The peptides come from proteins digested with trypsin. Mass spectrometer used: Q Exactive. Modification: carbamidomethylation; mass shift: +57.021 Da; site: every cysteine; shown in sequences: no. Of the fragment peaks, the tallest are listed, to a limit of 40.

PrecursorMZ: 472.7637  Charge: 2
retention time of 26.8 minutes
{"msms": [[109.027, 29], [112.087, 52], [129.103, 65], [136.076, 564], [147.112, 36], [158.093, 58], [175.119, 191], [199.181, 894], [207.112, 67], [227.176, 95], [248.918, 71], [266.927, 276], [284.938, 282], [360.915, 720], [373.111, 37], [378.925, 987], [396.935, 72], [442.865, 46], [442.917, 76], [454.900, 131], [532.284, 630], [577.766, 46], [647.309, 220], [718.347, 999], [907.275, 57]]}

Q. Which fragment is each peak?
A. imm R-NH3 at 112.087 | y1-NH3 at 158.093 | y1 at 175.119 | a2 at 199.181 | b2 at 227.176 | y5 at 532.284 | y6 at 647.309 | y7 at 718.347

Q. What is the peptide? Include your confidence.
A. LIADGSVNR
Confidence: confident
Not ruled out: none in contention

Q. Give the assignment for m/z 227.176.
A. m/z: 227.176 | Ion: b2 | Description: the first 2 residues (LI), charge 1+

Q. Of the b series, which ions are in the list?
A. b2.